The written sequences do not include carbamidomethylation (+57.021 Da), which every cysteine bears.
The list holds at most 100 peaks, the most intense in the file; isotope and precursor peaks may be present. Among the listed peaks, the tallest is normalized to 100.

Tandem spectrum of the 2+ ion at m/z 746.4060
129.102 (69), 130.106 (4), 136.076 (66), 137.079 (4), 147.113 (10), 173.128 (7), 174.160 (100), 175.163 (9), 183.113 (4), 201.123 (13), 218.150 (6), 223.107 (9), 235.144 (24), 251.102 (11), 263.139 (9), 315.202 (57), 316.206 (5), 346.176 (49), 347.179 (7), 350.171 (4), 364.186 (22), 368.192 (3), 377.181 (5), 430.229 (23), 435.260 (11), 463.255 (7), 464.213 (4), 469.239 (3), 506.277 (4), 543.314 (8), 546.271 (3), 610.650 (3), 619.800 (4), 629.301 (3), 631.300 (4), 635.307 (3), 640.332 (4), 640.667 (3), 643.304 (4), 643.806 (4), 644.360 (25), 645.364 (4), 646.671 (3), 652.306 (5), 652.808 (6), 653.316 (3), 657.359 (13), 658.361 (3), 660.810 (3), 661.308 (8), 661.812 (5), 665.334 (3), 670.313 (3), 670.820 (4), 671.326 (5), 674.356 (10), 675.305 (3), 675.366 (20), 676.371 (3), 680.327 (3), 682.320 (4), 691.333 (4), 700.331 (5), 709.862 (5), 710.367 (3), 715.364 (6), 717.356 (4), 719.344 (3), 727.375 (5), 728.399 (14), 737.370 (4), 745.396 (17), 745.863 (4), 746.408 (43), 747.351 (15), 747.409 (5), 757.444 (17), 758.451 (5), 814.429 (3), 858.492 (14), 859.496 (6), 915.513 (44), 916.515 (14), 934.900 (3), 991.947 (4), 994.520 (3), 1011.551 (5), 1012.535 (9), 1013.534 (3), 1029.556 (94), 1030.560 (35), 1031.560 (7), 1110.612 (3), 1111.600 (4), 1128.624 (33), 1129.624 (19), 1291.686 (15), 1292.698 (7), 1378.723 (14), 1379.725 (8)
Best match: ISYVNGTLTIDPAK
Posterior probability: 99%
Modified residues: none
Chemical formula: C67H110N16O22
Monoisotopic mass: 1490.7981 Da
Mass error: -0.4 ppm
Explained intensity: 71%
Cleavages seen: 13 of 13
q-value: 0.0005
Precursor neutral mass: 1490.797 Da
Marked peaks: 129.102 y1-H2O, 130.106 y1-H2O isotope, 136.076 Imm-Y, 137.079 Imm-Y isotope, 147.113 y1, 173.128 a2, 183.113 b2-H2O, 201.123 b2, 218.150 y2, 223.107 internal SY-CO, 235.144 internal YV-CO, 251.102 internal SY, 263.139 internal YV, 315.202 y3, 316.206 y3 isotope, 346.176 b3-H2O, 347.179 b3-H2O isotope, 350.171 internal SYV, 364.186 b3, 377.181 internal YVN, 430.229 y4, 435.260 a4, 463.255 b4, 464.213 internal SYVN, 506.277 y10-H2O 2+, 543.314 y5, 644.360 y6, 645.364 y6 isotope, 717.356 b7-H2O, 746.408 prec 2+, 757.444 y7, 758.451 y7 isotope, 858.492 y8, 859.496 y8 isotope, 915.513 y9, 916.515 y9 isotope, 1011.551 y10-H2O, 1012.535 y10-NH3, 1013.534 y10-NH3 isotope, 1029.556 y10, 1030.560 y10 isotope, 1031.560 y10 2nd isotope, 1110.612 y11-H2O, 1111.600 y11-NH3, 1128.624 y11, 1129.624 y11 isotope, 1291.686 y12, 1292.698 y12 isotope, 1378.723 y13, 1379.725 y13 isotope

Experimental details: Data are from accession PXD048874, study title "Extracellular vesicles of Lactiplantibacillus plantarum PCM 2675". Proteins carried in extracellular vesicles of the probiotic Lactiplantibacillus plantarum PCM 2675 were identified by shotgun proteomics. Vesicles were isolated from cells grown on MRS agar, and two biological replicates were analysed; there is no comparison group in this dataset. EVs from cells on MRS agar by differential centrifugation; 20 µg protein in SDS Tris buffer, sonicated, TCA precipitated, Trypsin/Lys-C digested; nanoLC (UltiMate 3000) with Q Exactive HF, data-dependent MS/MS. Conditions of this sample: organism: Lactiplantibacillus plantarum; strain: PCM 2675; material: extracellular vesicles; medium: MRS agar. The digest was prepared with trypsin. Mass spectrometer used: Q Exactive HF.